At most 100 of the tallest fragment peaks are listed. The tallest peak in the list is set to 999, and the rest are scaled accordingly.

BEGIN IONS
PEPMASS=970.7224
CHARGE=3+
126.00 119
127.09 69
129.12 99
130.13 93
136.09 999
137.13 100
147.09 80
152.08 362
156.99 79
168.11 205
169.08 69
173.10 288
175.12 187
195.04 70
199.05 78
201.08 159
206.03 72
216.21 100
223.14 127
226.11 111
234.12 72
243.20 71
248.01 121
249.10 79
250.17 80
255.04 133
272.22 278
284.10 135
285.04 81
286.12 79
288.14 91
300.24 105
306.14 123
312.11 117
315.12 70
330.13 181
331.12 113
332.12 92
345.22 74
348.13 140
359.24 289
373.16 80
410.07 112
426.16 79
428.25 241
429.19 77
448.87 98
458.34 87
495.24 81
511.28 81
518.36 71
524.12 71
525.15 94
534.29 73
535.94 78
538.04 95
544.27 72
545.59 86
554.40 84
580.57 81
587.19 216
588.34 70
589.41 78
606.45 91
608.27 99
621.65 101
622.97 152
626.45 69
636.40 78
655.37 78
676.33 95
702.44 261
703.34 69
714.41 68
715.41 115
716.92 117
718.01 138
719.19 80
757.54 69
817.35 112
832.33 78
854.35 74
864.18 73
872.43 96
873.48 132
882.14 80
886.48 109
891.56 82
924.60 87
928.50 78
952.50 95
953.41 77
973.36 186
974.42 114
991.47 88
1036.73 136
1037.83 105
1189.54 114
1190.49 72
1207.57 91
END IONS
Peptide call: none found

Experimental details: The biological material was derived from Mus musculus. These spectra were measured on Orbitrap Fusion Lumos. Fragment masses are of low resolution, good to about 0.5 m/z.